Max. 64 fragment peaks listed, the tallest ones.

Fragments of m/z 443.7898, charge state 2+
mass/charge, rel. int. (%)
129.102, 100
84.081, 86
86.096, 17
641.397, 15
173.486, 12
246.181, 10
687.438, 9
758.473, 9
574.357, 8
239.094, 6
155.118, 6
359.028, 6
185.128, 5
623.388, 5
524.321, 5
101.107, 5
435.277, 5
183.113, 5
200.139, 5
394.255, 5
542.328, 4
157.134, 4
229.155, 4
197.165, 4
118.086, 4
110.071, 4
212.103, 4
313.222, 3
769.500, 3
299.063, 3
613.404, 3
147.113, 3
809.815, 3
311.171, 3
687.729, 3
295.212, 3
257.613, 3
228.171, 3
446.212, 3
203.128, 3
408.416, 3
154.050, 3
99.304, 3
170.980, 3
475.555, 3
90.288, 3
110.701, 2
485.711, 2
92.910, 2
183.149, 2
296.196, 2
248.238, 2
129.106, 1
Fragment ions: y1 +V at 118.086; y2 +K at 246.181; y6 at 574.357; y7 +I at 687.438; y8 +A at 758.473; b2 +KA at 200.139; b3 +I at 313.222; b6 +AGT at 542.328; b7 +V at 641.397; b8 +K at 769.500; y2-H2O at 228.171; y2-NH3 at 229.155; b2-NH3 at 183.113; b3-H2O at 295.212; b3-NH3 at 296.196; b6-H2O at 524.321; b7-H2O at 623.388; a1 at 101.107; a7 at 613.404; p-NH3++ at 435.277; immonium K-NH3 at 84.081; immonium L/I at 86.096
Top hit: KAIAGTVKV
Probability: 99%
Modifications: none
Elemental formula: C40H75N11O11
Share of listed intensity explained: 51%
Bond coverage: 6 of 8
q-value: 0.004
Organism: Homo sapiens
Observed mass: 885.565 Da
Order taken from the database: A4-T6

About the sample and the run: Species of origin: Homo sapiens. Sample conditions: run type: fraction series; strain: SK-N-MC expressing HLA-A*02:01; material: cells; health: Ewing sarcoma; treatment: interferon gamma; dose: 100 IU/mL; time: 24 h; extract: HLA class I peptides (bb7.2 immunoprecipitation); fraction: 3. Protease treatment was omitted before the peptides were measured. Instrument: Orbitrap Fusion (fragmentation by HCD).